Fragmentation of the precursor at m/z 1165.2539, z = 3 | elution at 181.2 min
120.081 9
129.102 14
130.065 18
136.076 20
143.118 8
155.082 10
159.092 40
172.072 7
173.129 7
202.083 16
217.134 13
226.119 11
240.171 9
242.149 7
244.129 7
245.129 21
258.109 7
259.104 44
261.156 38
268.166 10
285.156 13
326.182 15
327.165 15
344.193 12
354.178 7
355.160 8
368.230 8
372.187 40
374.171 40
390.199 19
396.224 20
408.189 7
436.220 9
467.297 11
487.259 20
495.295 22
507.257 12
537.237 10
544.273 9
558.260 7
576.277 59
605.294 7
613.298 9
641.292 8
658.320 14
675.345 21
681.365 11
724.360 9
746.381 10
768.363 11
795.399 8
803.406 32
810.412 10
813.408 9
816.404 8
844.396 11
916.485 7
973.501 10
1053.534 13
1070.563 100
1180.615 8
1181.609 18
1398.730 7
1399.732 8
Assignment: SNGIIADAAYLYPFELGNWSLQPGIGAVWENK
Assignment confidence: 90%
PTMs: none | Formula: C163H237N39O47 | Monoisotopic mass: 3492.7354 Da | Share of listed intensity explained: 80%
Matched peaks:
120.081 9 Imm-F
129.102 14 y(1)-H2O
130.065 18 ?
136.076 20 Imm-Y
143.118 8 ?
155.082 10 int(PG)
159.092 40 Imm-W
172.072 7 int(NG)
173.129 7 ?
202.083 16 b(2)
217.134 13 int(PF-CO)
226.119 11 int(QP)
240.171 9 ?
242.149 7 int(LQ)
244.129 7 y(2)-NH3
245.129 21 int(PF)
258.109 7 int(ADA)
259.104 44 b(3)
261.156 38 y(2)
268.166 10 int(PGI)
285.156 13 int(NGI)
326.182 15 ?
327.165 15 ?
344.193 12 a(4)
354.178 7 b(4)-H2O
355.160 8 b(4)-NH3
368.230 8 ?
372.187 40 b(4)
374.171 40 int(PFE)
390.199 19 y(3)
396.224 20 int(LQPG)
408.189 7 int(YPF)
436.220 9 ?
467.297 11 ?
487.259 20 y(9)^2+
495.295 22 int(PGIGAV)
507.257 12 ?
537.237 10 int(YPFE)
544.273 9 int(PFELG)
558.260 7 y(4)-H2O
576.277 59 y(4)
605.294 7 ?
613.298 9 ?
641.292 8 ?
658.320 14 y(5)-NH3
675.345 21 y(5)
681.365 11 ?
724.360 9 b(8)-H2O
746.381 10 y(6)
768.363 11 ?
795.399 8 b(9)-H2O
803.406 32 y(7)
810.412 10 ?
813.408 9 b(9)
816.404 8 ?
844.396 11 ?
916.485 7 y(8)
973.501 10 y(9)
1053.534 13 y(10)-NH3
1070.563 100 y(10)
1180.615 8 y(11)-H2O
1181.609 18 ?
1398.730 7 y(13)
1399.732 8 y(13) M+1

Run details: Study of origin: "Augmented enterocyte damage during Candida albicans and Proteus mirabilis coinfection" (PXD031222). The study's record names Candida albicans and Proteus mirabilis HI4320. Experimental condition: strain: HI4320; medium: KBM cell culture medium; treatment: none (unconditioned medium); time: 5 h. Proteins were cut into peptides with trypsin. The instrument in this experiment was Q Exactive HF.